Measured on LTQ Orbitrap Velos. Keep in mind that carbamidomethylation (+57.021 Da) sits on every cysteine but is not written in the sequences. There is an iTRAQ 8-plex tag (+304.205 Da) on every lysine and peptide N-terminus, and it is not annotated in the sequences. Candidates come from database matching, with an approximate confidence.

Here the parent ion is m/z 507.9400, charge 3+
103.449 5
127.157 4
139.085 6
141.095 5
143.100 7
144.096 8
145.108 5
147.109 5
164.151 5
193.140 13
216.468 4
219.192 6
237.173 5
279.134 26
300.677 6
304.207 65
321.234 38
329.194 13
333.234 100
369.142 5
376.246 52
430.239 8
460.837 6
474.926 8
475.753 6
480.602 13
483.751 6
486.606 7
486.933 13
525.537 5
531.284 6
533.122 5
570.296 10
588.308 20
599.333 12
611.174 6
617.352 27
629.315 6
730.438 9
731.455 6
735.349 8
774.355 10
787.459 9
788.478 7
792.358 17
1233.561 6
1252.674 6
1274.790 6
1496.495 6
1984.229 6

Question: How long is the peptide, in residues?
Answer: It contains 13 residues.

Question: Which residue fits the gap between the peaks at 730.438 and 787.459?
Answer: The gap comes to 57.021. The residue that fits is glycine (G), residue mass 57.021.

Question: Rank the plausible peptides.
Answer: APGSIGM[Oxidation]GTTPGR, probability 0.99

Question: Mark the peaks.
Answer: 329.194: y3+ | 376.246: b1+ | 430.239: y4+ | 486.606: precursor-CH4SO+++ | 486.933: precursor-CH4SO+++ 13C | 531.284: y5+ | 570.296: y6-H2O+ | 588.308: y6+ | 599.333: b4-H2O+ | 617.352: b4+ | 730.438: b5+ | 735.349: y7+ | 774.355: y8-H2O+ | 787.459: b6+ | 792.358: y8+

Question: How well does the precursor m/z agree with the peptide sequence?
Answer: The calculated value is m/z 507.9381, and the resulting error is +3.8 ppm.

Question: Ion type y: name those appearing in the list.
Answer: y3, y4, y5, y6, y7 and y8.